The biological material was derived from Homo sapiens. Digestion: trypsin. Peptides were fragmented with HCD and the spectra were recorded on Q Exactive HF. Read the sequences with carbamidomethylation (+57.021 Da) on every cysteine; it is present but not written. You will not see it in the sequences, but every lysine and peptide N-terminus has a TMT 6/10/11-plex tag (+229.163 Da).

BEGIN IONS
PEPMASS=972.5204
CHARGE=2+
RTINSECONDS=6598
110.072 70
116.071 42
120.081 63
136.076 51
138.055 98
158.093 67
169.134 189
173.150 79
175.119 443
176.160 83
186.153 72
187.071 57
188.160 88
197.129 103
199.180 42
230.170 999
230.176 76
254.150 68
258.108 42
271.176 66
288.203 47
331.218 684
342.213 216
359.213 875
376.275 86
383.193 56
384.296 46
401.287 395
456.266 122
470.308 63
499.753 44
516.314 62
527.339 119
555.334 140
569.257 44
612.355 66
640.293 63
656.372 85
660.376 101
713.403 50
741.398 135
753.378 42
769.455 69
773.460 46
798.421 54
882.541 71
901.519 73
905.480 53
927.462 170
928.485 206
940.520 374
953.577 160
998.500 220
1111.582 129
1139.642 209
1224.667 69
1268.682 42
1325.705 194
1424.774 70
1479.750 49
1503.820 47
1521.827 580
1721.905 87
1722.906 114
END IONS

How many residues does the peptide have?
The peptide has 16 residues.

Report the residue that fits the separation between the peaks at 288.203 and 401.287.
Peak-to-peak difference 113.084; matches leucine or isoleucine (L/I), residue mass 113.084.

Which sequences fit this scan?
EPVGEGEALLGM[Oxidation]DLLR
Posterior probability: 99%
Other possibilities: none found

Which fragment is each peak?
175.119: y1 | 288.203: y2 | 401.287: y3 | 516.314: y4 | 359.213: b1 | 456.266: b2 | 555.334: b3 | 612.355: b4 | 741.398: b5 | 798.421: b6 | 927.462: b7 | 998.500: b8 | 1111.582: b9 | 1224.667: b10 | 158.093: y1-NH3 | 271.176: y2-NH3 | 656.372: y6-CH4SO | 769.455: y7-CH4SO | 882.541: y8-CH4SO | 953.577: y9-CH4SO | 1139.642: y11-CH4SO | 1268.682: y12-CH4SO | 1325.705: y13-CH4SO | 1424.774: y14-CH4SO | 1521.827: y15-CH4SO | 1479.750: b13-CH4SO | 331.218: a1 | 527.339: a3 | 713.403: a5 | 940.520: precursor-CH4SO²⁺ | 169.134: PV-CO internal | 187.071: GE internal | 197.129: PV internal | 254.150: PVG internal | 258.108: GEA internal | 383.193: PVGE internal | 569.257: PVGEGE internal | 230.170: whole tag

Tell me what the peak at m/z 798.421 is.
m/z 798.421 corresponds to b6, i.e. the first 6 residues (EPVGEG), charge 1+.

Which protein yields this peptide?
Secernin-2 (SCRN2, Q96FV2), residues 104 to 119.

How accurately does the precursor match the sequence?
Against the calculated m/z of 972.5191, the error is +1.3 ppm.